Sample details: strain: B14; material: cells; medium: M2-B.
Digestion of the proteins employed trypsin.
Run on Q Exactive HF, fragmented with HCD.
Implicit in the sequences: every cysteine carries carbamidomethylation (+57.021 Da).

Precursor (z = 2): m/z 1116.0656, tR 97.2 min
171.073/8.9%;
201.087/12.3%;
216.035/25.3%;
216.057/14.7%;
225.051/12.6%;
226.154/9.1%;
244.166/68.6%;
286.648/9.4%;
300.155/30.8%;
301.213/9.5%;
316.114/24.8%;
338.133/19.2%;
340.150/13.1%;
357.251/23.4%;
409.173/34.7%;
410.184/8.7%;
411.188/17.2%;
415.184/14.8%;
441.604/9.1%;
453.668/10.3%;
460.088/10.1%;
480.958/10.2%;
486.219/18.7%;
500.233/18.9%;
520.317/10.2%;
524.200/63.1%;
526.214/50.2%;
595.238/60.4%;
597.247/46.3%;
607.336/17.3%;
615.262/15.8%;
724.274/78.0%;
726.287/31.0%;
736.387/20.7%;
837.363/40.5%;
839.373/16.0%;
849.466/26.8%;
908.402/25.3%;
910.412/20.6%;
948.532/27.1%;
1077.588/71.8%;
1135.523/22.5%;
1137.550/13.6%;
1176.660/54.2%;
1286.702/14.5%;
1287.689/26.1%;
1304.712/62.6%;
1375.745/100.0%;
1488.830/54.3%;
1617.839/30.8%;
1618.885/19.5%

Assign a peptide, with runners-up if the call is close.
QDLADAELAQVEVLESYLPK
Estimated confidence: 0.90

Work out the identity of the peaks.
- y2, 244.166
- y3, 357.251
- y4, 520.317
- y5, 607.336
- y6, 736.387
- y7, 849.466
- y8, 948.532
- y9, 1077.588
- y10, 1176.660
- y11, 1304.712
- y12, 1375.745
- y13, 1488.830
- y2-H2O, 226.154
- y11-H2O, 1286.702
- y11-NH3, 1287.689
- b3-NH3, 340.150
- b4-NH3, 411.188
- b5-NH3, 526.214
- b6-NH3, 597.247
- b7-NH3, 726.287
- b8-NH3, 839.373
- b9-NH3, 910.412
- b11-NH3, 1137.550
- int. AE, 201.087
- int. DLA, 300.155
- int. DAE, 316.114
- int. DLAD, 415.184

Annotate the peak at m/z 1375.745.
It is y12 at m/z 1375.745: the last 12 residues (AQVEVLESYLPK), charge 1+.

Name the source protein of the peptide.
YqeY family protein (PBR_2748, D8DZ35), residues 75 to 94.

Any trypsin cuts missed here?
Missed cleavages: none.

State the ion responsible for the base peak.
Identity of m/z 1375.745: y12 - the last 12 residues (AQVEVLESYLPK), charge 1+.